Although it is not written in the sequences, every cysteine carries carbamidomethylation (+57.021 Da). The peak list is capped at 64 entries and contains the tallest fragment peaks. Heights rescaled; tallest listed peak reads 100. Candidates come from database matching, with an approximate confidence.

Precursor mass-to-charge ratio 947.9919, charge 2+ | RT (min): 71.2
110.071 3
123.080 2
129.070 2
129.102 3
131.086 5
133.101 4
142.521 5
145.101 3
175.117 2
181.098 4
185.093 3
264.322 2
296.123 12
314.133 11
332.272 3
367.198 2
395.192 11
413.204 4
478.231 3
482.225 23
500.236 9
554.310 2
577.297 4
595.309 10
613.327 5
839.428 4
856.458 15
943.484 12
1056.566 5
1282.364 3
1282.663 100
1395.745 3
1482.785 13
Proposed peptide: DPTVSIPELSPPGTEVTR (strong)
Modified residues: none
Precursor mass error: +0.5 ppm
From protein: Cadherin-16 (CDH16, O75309)
Measured neutral mass: 1893.969 Da
Residues whose order the peaks leave open: D1-T3, P7-E8, P11-T17
Annotation:
1282.663	y12
482.225	b5-H2O
856.458	y8
1482.785	y14
943.484	y9
296.123	b3-H2O
314.133	b3
395.192	b4-H2O
595.309	b6-H2O
500.236	b5
1056.566	y10
613.327	b6
839.428	b8
413.204	b4
1395.745	y13
185.093	a2
175.117	y1

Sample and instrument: Derived from Homo sapiens. Sample conditions: material: laser-microdissected kidney biopsy tissue (FFPE); clinical group: idiopathic nephrotic syndrome. Enzymatic digestion was performed using trypsin. For these measurements the instrument was Orbitrap Exploris 480 and fragmentation was done by HCD.